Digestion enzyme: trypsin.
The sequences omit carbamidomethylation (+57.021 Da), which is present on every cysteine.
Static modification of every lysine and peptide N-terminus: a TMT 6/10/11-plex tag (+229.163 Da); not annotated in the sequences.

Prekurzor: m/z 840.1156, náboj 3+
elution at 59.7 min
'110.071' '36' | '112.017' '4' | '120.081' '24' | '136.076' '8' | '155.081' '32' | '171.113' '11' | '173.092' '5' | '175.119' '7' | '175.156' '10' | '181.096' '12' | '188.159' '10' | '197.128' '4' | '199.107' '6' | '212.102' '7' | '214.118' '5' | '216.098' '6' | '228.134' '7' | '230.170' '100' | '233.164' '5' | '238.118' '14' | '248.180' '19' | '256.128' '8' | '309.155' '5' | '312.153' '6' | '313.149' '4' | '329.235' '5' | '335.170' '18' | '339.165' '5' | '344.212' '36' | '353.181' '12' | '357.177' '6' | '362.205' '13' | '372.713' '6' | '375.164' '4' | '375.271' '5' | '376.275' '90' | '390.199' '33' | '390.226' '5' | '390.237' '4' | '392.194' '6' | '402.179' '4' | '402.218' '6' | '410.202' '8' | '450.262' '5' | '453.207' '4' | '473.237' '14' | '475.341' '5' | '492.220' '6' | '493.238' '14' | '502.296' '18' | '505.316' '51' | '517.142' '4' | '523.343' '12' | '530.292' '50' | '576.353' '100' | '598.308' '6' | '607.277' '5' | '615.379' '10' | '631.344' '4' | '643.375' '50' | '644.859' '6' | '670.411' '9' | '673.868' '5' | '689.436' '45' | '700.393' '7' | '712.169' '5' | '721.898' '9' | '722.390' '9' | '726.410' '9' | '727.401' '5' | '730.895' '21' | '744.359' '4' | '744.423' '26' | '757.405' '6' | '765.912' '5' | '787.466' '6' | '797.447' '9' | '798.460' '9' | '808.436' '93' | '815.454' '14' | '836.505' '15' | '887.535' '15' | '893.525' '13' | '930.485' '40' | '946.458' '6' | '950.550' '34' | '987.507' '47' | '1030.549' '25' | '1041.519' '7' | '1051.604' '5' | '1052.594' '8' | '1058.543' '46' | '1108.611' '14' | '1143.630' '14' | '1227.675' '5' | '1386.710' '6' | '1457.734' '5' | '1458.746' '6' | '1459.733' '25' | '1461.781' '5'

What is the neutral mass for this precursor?
Multiplying (m/z − 1.00728) by 3 gives a neutral mass of 2517.325 Da.

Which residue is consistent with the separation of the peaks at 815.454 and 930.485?
Peak-to-peak difference 115.031; matches aspartate (D), residue mass 115.027.

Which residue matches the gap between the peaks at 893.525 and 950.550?
That is a gap of 57.025, so it matches glycine (G) (residue mass 57.021).

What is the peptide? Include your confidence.
NWLTADGAPGPTGTGGFIAEK (almost certain)

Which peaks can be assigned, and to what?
[(376.275, "y1 +K"), (505.316, "y2 +E"), (576.353, "y3 +A"), (689.436, "y4 +I"), (836.505, "y5 +F"), (893.525, "y6 +G"), (950.550, "y7 +G"), (1051.604, "y8 +T"), (1108.611, "y9 +G"), (730.895, "y13^2"), (344.212, "b1 +N"), (530.292, "b2 +W"), (643.375, "b3 +L"), (744.423, "b4 +T"), (815.454, "b5 +A"), (930.485, "b6 +D"), (987.507, "b7 +G"), (1058.543, "b8 +A"), (644.859, "y11-H2O^2"), (721.898, "y13-H2O^2"), (722.390, "y13-NH3^2"), (757.405, "y14-H2O^2"), (726.410, "b4-H2O"), (727.401, "b4-NH3"), (797.447, "b5-H2O"), (1041.519, "b8-NH3"), (502.296, "a2"), (615.379, "a3"), (787.466, "a5"), (1030.549, "a8"), (155.081, "int. PG"), (171.113, "int. PT-CO"), (173.092, "int. TA"), (181.096, "int. PT-H2O"), (199.107, "int. PT"), (216.098, "int. GTG"), (238.118, "int. GPT-H2O"), (256.128, "int. GPT"), (313.149, "int. GPTG"), (353.181, "int. PGPT"), (357.177, "int. PTGT"), (410.202, "int. PGPTG"), (120.081, "imm(F)"), (230.170, "cleaved tag")]

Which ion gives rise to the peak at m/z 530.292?
m/z 530.292 is b2: the first 2 residues (NW), charge 1+.